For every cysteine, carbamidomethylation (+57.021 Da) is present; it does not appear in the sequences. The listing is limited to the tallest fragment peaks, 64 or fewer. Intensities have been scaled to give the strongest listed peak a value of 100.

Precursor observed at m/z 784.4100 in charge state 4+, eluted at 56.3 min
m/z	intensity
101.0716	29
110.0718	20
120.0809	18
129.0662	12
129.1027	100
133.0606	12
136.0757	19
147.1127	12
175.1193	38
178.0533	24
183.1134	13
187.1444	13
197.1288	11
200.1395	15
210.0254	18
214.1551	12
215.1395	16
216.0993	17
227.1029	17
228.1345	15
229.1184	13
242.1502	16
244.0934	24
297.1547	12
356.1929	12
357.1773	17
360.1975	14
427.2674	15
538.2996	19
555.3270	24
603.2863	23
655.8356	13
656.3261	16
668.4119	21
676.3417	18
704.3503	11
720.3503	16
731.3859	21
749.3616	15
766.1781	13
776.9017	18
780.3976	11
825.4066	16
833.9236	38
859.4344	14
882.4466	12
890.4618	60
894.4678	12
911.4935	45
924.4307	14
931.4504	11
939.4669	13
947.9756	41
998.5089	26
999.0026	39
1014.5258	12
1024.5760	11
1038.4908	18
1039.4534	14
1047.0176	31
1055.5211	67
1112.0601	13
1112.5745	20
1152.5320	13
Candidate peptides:
  KANLQIDQINTDLNLERSHAQKNENAR as its M+1 isotope [0.90]
Mods: none | Elemental formula: C129H217N45O46 | Backbone bonds with an ion: 19 of 26 | Protein's organism: Homo sapiens | Precursor neutral mass: 3133.611 Da (M+1 peak) | Residues the ladder does not order: K1-A2, N3-L4, D7-Q8, R17-A20, N25-A26
Annotated peaks: immonium Q = 101.07, immonium H = 110.07, y1 = 175.12, b2-NH3 = 183.11, b2 = 200.14, int(LQ-CO) = 214.16, int(NT) = 216.10, int(NL) = 228.13, int(ID) = 229.12, int(LQ) = 242.15, int(DQ) = 244.09, b3-NH3 = 297.15, int(NLQ) = 356.19, int(QID) = 357.18, y3 = 360.20, b4 = 427.27, b5-NH3 = 538.30, b5 = 555.33, y5 = 603.29, y11++ = 655.84, b6 = 668.41, y12++ = 720.35, y6 = 731.39, y13++ = 776.90, y14-NH3++ = 825.41, y14++ = 833.92, y7 = 859.43, b23+++ = 882.45, y15++ = 890.46, b8-NH3 = 894.47, b8 = 911.49, y16-NH3++ = 939.47, y16++ = 947.98, y17++ = 998.51, y17++ iso1 = 999.00, b9 = 1024.58, y18-NH3++ = 1047.02, y18++ = 1055.52, y19++ = 1112.06

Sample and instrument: The biological material was derived from Homo sapiens. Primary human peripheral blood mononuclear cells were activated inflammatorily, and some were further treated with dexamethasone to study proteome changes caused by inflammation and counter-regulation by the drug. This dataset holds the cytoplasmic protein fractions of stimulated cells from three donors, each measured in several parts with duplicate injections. Cytoplasmic protein fraction of PBMCs, tryptic digestion, shotgun LC-MS/MS on a Q Exactive. Sample conditions: material: peripheral blood mononuclear cells; treatment: inflammatory stimulation; extract: cytoplasmic protein fraction; method: Q Exactive, shotgun LC-MS/MS. Cleaved with trypsin. The fragmentation method was HCD.